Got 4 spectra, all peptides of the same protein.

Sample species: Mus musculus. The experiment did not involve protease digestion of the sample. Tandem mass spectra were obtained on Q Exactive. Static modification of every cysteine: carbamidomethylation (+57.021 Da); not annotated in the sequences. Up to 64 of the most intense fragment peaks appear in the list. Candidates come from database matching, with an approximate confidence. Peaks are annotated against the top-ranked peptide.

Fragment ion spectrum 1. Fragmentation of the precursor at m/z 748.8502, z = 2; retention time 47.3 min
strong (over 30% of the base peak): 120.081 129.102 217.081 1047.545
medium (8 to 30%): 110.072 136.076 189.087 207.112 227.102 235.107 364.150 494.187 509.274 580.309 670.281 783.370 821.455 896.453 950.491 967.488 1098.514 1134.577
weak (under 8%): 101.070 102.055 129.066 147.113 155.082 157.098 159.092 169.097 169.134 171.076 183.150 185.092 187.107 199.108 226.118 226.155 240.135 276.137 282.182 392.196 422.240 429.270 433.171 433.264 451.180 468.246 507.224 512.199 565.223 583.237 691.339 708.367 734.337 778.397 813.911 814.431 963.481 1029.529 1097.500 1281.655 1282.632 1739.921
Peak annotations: 147.113 y1, 392.196 y3, 507.224 y4, 670.281 y5, 783.370 y6, 896.453 y7, 967.488 y8, 227.102 b2, 129.102 y1-H2O, 512.199 b5-H2O, 583.237 b6-H2O, 102.055 a1, 199.108 a2, 136.076 Y immonium
ID: EPSDTALLYDNMK 99%

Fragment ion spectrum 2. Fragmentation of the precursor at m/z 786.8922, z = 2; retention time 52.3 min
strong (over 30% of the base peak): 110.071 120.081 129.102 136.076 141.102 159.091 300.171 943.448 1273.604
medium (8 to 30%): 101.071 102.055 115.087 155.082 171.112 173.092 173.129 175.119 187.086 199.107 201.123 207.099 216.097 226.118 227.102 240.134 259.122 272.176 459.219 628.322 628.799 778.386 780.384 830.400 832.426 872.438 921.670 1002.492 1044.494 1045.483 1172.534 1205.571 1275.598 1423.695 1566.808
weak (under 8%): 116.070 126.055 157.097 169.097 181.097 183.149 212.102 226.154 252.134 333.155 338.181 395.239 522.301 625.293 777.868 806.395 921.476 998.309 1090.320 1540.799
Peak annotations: 175.119 y1, 338.181 y2, 522.301 y4, 780.384 y6, 943.448 y7, 1044.494 y8, 1273.604 y10, 300.171 b2, 628.799 y10-NH3²⁺, 272.176 a2, 101.071 Q immonium, 102.055 E immonium, 136.076 Y immonium, 159.091 W immonium
ID: IWTQTYEEALYR 99%

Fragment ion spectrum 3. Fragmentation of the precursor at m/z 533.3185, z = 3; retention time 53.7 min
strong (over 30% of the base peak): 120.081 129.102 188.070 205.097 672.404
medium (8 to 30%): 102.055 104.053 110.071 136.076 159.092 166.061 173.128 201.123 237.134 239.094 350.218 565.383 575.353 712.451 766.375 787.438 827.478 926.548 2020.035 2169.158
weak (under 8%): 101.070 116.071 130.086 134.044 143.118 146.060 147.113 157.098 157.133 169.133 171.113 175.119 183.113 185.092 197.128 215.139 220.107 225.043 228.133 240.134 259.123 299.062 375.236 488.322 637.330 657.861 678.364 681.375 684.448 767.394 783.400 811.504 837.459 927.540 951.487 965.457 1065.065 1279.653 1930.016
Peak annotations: 175.119 y1, 375.236 y3, 488.322 y4, 575.353 y5, 672.404 y6, 787.438 y7, 197.128 b2, 565.383 b5, 712.451 b6, 926.548 b8, 169.133 a2, 120.081 F immonium
ID: VPRIVFVDPSLTVR 99%

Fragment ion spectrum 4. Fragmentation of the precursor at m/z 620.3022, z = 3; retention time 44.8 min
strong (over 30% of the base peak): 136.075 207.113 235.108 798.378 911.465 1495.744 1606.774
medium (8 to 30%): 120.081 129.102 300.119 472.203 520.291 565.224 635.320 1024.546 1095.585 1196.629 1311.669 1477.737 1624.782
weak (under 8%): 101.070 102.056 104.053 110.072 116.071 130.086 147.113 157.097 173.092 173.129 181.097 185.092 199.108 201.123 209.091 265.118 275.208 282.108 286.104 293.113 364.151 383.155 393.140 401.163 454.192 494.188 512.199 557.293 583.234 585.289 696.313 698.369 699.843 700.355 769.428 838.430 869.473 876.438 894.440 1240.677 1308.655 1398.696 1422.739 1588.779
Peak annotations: 147.113 y1, 275.208 y2, 520.291 y4, 635.320 y5, 798.378 y6, 911.465 y7, 1024.546 y8, 1095.585 y9, 1196.629 y10, 1311.669 y11, 1398.696 y12, 699.843 y12²⁺, 1495.744 y13, 1624.782 y14, 894.440 y15²⁺, 235.108 b2, 364.151 b3, 129.102 y1-H2O, 130.086 y1-NH3, 1477.737 y13-H2O, 1606.774 y14-H2O, 207.113 a2, 157.097 int. PS-CO, 173.092 int. TA, 185.092 int. PS, 265.118 int. YE-CO, 282.108 int. PSD-H2O, 293.113 int. YE, 300.119 int. PSD, 393.140 int. YDN, 401.163 int. PSDT, 472.203 int. PSDTA, 585.289 int. PSDTAL, 102.056 E immonium, 104.053 M immonium, 136.075 Y immonium
ID: AYEPSDTALLYDNMKK 99%

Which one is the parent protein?
Anterior gradient protein 2 homolog (Agr2, O88312).

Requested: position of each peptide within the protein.
IWTQTYEEALYR (53-64), VPRIVFVDPSLTVR (125-138), AYEPSDTALLYDNMKK (151-166), EPSDTALLYDNMK (153-165).

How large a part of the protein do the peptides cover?
Covered residues: 42/175 (24%).